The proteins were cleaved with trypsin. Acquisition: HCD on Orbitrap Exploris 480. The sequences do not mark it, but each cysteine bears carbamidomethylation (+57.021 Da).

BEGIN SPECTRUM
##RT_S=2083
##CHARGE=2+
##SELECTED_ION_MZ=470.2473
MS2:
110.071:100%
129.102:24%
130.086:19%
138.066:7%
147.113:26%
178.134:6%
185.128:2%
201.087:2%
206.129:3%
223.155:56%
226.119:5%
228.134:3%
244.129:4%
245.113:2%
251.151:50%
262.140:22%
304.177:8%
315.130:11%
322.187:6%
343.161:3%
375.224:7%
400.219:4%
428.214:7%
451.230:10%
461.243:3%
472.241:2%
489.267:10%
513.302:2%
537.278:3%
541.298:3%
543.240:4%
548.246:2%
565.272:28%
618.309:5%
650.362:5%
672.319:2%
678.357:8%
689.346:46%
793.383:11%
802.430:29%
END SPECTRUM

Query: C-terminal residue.
K (lysine).

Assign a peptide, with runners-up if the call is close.
HLAENLDK
Reliability: near certain

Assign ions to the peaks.
imm(H) = 110.071 | y1-H2O = 129.102 | y1-NH3 = 130.086 | y1 = 147.113 | internal LA = 185.128 | internal AE = 201.087 | a2 = 223.155 | b4^2+ = 226.119 | internal NL = 228.134 | y2-H2O = 244.129 | y2-NH3 = 245.113 | b2 = 251.151 | y2 = 262.140 | b3-H2O = 304.177 | internal AEN = 315.130 | b3 = 322.187 | internal NLD = 343.161 | y3 = 375.224 | internal LAEN = 428.214 | b4 = 451.230 | prec-H2O^2+ = 461.243 | y4-NH3 = 472.241 | y4 = 489.267 | a5 = 537.278 | b5-NH3 = 548.246 | b5 = 565.272 | y5 = 618.309 | a6 = 650.362 | y6-NH3 = 672.319 | b6 = 678.357 | y6 = 689.346 | b7 = 793.383 | y7 = 802.430

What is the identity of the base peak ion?
For m/z 110.071, the assignment is imm(H): the immonium ion of histidine.

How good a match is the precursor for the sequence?
Error in ppm: -2.2 (calculated m/z 470.2483).

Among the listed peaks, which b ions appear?
b2, b3, b4, b5, b6 and b7.